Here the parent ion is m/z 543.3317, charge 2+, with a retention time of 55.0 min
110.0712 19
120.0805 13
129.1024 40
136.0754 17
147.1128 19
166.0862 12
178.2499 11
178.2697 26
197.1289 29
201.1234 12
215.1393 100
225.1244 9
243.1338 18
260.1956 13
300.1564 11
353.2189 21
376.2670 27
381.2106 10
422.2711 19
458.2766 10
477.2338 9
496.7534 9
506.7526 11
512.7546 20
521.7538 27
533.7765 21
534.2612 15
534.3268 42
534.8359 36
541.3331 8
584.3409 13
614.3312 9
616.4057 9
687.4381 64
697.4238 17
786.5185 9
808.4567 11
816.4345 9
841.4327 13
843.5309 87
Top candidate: EIGVADKILK (99%)
Modifications: none; Mass error: -0.3 ppm; Cleavages seen: 6 of 9; From protein: N-myc-interactor (NMI, Q13287); Protein's organism: Homo sapiens; Observed mass: 1084.649 Da
Assigned peaks: 129.1024 is y1-H2O | 147.1128 is y1 | 215.1393 is a2 | 225.1244 is b2-H2O | 243.1338 is b2 | 260.1956 is y2 | 300.1564 is b3 | 381.2106 is b4-H2O | 422.2711 is y8(2+) | 534.3268 is parent-H2O(2+) | 616.4057 is y5 | 687.4381 is y6 | 786.5185 is y7 | 808.4567 is b8-H2O | 843.5309 is y8

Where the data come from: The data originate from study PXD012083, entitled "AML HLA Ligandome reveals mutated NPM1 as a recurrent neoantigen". The biological material was derived from Homo sapiens. Recorded for this sample: clinical group: acute myeloid leukemia; extract: HLA-bound peptides (immunoprecipitation). The spectra come from peptides that were not subjected to protease digestion. The peptide ions were fragmented by HCD.